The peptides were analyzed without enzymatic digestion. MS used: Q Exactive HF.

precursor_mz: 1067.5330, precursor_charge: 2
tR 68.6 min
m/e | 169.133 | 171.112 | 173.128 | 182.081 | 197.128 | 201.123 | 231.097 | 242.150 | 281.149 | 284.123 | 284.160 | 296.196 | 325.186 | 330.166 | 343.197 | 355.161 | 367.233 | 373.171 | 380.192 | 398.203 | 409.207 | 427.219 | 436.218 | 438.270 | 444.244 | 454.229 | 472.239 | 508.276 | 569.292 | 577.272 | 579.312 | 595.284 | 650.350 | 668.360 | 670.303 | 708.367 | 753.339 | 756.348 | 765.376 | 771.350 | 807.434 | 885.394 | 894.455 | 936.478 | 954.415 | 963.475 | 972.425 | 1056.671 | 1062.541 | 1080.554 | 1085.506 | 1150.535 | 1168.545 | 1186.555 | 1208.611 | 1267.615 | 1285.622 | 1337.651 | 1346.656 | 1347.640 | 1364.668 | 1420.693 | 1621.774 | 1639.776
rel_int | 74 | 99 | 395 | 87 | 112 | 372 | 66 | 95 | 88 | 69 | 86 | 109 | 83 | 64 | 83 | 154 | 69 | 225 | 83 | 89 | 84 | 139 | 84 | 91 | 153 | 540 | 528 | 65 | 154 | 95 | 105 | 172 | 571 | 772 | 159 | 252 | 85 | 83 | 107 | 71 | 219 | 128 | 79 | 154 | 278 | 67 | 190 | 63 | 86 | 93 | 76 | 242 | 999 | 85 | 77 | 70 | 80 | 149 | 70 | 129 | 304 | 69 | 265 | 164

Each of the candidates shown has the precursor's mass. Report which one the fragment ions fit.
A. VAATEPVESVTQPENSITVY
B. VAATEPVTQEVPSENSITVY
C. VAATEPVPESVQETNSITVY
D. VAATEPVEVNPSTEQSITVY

The answer is VAATEPVPESVQETNSITVY, option C. Matched ions (b and y): 10 for A, 9 for B, 13 for C and 10 for D.

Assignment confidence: 99%
Fragment ions: y1 at 182.08 | y2 at 281.15 | b2 at 171.11 | b3 at 242.15 | b4 at 343.20 | b5 at 472.24 | b6 at 569.29 | b7 at 668.36 | b9 at 894.46 | b11 at 1080.55 | b12 at 1208.61 | b13 at 1337.65 | b16 at 1639.78 | b4-H2O at 325.19 | b5-H2O at 454.23 | b7-H2O at 650.35 | b10-H2O at 963.48 | b11-H2O at 1062.54 | b14-H2O at 1420.69 | b16-H2O at 1621.77 | a5 at 444.24 | int(AATE) at 373.17 | int(TEPV) at 427.22 | int(PESVQE) at 670.30